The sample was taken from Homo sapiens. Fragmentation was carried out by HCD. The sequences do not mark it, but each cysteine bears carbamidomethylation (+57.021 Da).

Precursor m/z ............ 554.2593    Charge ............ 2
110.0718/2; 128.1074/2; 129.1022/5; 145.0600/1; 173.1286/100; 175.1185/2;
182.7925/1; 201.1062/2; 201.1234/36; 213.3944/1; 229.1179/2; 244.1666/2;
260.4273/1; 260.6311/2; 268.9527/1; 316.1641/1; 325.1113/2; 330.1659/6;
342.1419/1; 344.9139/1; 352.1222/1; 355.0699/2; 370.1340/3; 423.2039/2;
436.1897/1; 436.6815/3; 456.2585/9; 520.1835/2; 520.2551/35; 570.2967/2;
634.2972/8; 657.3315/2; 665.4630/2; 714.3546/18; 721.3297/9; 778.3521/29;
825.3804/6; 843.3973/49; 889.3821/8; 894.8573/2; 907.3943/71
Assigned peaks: 175.12 [y1] | 423.20 [y3] | 520.26 [y4] | 634.30 [y5] | 721.33 [y6] | 778.35 [y7] | 907.39 [y8] | 201.12 [b2] | 330.17 [b3] | 456.26 [y4-64] | 570.30 [y5-64] | 657.33 [y6-64] | 714.35 [y7-64] | 843.40 [y8-64] | 889.38 [y8-18] | 173.13 [a2] | 145.06 [internal-GS] | 229.12 [internal-VE]
Best hit: TVEGSNPTM[Oxidation]R
Reliability: 99%
Formula: C43H74N14O18S | Calculated mass: 1106.5026 Da | Protein's organism: Homo sapiens | Order taken from the database: T1-V2, T8-M9